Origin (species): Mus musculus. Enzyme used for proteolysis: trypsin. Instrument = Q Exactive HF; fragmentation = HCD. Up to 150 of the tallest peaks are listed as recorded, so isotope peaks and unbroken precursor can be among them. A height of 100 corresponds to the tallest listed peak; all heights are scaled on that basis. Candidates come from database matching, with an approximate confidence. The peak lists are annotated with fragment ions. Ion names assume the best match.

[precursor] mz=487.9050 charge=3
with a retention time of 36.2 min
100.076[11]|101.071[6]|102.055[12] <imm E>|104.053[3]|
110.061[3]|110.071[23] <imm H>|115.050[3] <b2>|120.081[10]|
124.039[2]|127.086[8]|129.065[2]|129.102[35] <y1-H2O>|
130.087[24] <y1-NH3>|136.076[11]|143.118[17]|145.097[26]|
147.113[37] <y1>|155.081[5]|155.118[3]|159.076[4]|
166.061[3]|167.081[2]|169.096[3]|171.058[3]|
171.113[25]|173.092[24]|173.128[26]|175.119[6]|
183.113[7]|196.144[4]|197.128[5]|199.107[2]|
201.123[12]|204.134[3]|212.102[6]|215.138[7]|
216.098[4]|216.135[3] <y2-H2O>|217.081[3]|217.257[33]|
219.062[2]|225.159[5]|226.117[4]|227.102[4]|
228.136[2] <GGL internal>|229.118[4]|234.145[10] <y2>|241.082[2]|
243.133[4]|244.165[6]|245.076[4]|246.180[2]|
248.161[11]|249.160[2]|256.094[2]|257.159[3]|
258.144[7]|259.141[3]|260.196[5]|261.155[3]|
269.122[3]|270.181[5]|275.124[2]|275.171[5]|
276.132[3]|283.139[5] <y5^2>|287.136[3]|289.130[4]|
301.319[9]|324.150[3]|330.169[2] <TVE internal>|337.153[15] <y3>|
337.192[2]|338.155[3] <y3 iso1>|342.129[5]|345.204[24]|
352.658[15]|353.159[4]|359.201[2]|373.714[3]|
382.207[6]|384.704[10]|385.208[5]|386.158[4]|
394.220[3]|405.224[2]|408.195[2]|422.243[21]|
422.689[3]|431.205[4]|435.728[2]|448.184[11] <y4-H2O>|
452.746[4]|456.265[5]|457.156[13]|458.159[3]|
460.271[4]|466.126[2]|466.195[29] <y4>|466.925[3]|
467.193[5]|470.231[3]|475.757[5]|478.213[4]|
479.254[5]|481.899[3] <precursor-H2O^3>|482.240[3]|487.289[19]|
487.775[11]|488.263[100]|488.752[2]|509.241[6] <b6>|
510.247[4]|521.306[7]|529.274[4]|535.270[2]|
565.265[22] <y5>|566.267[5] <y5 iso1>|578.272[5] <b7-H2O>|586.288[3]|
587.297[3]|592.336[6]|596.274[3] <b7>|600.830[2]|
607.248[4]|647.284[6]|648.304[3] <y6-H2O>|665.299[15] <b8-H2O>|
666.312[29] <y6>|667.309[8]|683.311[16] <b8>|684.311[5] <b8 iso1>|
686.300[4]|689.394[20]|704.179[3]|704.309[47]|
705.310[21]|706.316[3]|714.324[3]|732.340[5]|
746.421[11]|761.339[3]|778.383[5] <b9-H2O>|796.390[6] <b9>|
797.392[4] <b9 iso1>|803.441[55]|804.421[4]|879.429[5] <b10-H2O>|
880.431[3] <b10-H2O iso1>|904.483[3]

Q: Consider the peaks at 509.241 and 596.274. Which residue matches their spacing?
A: With a residue mass of 87.032, serine (S) matches the gap of 87.033.

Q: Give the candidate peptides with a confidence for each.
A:
- GGGLHSSSLTVECSK | 0.99

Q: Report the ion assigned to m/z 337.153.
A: The annotation at m/z 337.153 is y3, which stands for the last 3 residues (CSK), charge 1+.

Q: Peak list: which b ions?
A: b2, b6, b7, b8 and b9.

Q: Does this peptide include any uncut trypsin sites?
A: No missed cleavages.

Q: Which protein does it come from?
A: TP53-binding protein 1 (Tp53bp1, P70399), residues 477 to 491; number of other genes with the same peptide: 1.